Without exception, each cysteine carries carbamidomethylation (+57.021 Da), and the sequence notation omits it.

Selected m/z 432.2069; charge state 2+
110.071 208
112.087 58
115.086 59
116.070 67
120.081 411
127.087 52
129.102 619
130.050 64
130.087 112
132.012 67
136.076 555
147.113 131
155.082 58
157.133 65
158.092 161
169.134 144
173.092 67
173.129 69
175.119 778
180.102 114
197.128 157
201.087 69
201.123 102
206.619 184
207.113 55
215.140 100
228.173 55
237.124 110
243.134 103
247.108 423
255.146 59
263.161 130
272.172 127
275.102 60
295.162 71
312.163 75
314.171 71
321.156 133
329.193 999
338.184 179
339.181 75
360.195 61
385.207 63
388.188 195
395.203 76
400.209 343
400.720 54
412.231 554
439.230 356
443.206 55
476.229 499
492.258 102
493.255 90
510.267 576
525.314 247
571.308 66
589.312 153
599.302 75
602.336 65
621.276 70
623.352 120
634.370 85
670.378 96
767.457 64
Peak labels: y1 +R 175.119; y2 +P 272.172; y3 +G 329.193; y4 +M[Oxidation] 476.229; y5 +L 589.312; y5(2+) 295.162; b2 +[Gln->pyro-Glu]-QY 275.102; b3 +L 388.188; y1-NH3 158.092; y2-NH3 255.146; y3-NH3 312.163; y4-CH4SO 412.231; y5-CH4SO 525.314; y5-CH4SO(2+) 263.161; a2 247.108; a3 360.195; precursor-CH4SO(2+) 400.209; immonium R-NH3 112.087; immonium Y 136.076
Leading candidate: [Gln->pyro-Glu]-QYLM[Oxidation]GPR
Assignment confidence: confident
Elemental formula: C38H58N10O11S
Precursor error: -1.7 ppm
Share of listed intensity explained: 49%
Cleavages seen: 5 of 6
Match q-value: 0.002
Protein: Collagen alpha-1(XVII) chain (COL17A1, Q9UMD9)
Location: 1102-1108
Organism: Homo sapiens
Observed mass: 862.399 Da

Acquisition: Sample origin: Homo sapiens. Experimental condition: material: integrin adhesion complexes from keratinocytes; time: 72 h culture; extract: DTBP-crosslinked integrin adhesion complex isolation, in-gel trypsin digestion. The peptides come from proteins digested with trypsin. The peptides were measured on Q Exactive HF.